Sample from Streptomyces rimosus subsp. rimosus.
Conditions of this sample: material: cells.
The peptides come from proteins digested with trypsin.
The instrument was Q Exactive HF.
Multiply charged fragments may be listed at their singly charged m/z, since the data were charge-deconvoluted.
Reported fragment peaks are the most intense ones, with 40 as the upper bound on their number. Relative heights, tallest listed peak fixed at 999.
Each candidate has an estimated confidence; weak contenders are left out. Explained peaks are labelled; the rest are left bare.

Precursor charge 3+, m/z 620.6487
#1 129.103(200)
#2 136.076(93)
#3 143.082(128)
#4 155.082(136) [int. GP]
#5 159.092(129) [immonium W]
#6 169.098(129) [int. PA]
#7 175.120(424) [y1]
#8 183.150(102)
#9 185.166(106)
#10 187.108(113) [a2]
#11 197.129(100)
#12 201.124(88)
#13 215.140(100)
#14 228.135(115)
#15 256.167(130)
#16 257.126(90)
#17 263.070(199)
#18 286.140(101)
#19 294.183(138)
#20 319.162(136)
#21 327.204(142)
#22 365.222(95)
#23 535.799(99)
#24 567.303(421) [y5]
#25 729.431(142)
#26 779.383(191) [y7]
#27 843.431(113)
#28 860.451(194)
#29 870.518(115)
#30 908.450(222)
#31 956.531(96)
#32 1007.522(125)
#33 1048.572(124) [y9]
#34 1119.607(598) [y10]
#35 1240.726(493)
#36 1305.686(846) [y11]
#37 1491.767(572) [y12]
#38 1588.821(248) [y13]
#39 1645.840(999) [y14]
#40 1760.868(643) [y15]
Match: VDGPWWALRPDSPAHR, probability 0.99
Mods: none
Formula: C85H122N26O22
Error: +0.8 ppm
Share of listed intensity explained: 60%
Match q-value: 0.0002
Protein: Oxidative stress defense protein (SRIMR7_31100, A0ABY3Z9N4)
Location: 137-152
Organism: Streptomyces rimosus
Order not shown by the fragments: L8-R9, P10-D11, S12-H15